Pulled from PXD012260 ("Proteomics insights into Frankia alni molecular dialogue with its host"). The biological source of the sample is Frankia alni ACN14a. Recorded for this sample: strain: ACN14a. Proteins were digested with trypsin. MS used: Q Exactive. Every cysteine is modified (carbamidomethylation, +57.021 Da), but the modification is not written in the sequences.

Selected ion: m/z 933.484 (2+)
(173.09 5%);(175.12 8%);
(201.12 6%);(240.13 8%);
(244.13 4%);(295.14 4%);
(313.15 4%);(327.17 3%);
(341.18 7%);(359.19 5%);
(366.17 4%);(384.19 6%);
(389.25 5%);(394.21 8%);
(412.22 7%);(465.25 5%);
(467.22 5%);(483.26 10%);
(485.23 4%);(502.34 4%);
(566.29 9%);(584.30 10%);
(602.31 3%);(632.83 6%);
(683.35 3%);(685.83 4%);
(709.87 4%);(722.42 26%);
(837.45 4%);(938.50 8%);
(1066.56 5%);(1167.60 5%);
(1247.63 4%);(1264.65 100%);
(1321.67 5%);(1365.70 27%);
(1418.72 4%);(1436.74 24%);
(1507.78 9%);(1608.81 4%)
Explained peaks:
175.12 y1 +R
389.25 y3 +LT
502.34 y4 +I
722.42 y6 +GY
837.45 y7 +D
938.50 y8 +T
1066.56 y9 +Q
1167.60 y10 +T
584.30 y10^2+
1264.65 y11 +P
632.83 y11^2+
1365.70 y12 +T
683.35 y12^2+
1436.74 y13 +A
1507.78 y14 +A
1608.81 y15 +T
359.19 b4
602.31 b7 +AAT
1247.63 y11-17
1418.72 y13-18
709.87 y13-18^2+
240.13 b3-18
341.18 b4-18
412.22 b5-18
483.26 b6-18
173.09 internal TA
201.12 internal TV
244.13 internal TAA
327.17 internal PTQ
ID: GTVTAATPTQTDGYILTR [0.99]
Cleavages seen: 13 of 17
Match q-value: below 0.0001